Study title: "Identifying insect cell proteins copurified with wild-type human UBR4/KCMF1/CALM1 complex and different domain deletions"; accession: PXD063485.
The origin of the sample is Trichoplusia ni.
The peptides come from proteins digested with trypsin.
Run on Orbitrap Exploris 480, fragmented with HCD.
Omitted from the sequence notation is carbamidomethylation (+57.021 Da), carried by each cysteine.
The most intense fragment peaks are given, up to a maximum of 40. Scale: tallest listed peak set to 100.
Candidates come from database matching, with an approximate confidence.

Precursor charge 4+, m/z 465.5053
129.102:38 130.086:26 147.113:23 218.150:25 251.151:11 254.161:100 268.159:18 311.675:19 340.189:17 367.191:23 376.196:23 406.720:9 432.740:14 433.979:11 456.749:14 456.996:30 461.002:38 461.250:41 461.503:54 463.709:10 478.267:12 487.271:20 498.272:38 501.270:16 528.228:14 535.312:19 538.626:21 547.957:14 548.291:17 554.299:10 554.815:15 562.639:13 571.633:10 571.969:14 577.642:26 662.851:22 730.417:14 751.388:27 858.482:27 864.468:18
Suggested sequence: IRQHSELHQQVREAK
Probability: 0.99
Alternatives: none found
PTMs: none
Theoretical neutral mass: 1857.9922 Da
Mass error: -0.0 ppm
Matched intensity: 66%
From protein: KAT8 regulatory NSL complex subunit 1 (LOC113505753, A0A7E5WU47)
Protein's organism: Trichoplusia ni
Neutral mass: 1857.992 Da
Peak labels: precursor-NH3(4+) isotope at 461.503, precursor-NH3(4+) at 461.250, precursor-H2O(4+) at 461.002, y8(2+) at 498.272, y1-H2O at 129.102, b6 at 751.388, y7 at 858.482, y1-NH3 at 130.086, y2 at 218.150, y1 at 147.113, b6(2+) at 376.196, b6-H2O(2+) at 367.191, y11(2+) at 662.851, b5(2+) at 311.675, b4 at 535.312, b4(2+) at 268.159, b7 at 864.468, b13(3+) isotope at 548.291, b8(2+) at 501.270, y9(2+) at 554.815, y6 at 730.417, b13(3+) at 547.957, b7(2+) at 432.740, b14(3+) isotope at 571.969, internal LH at 251.151, b14(3+) at 571.633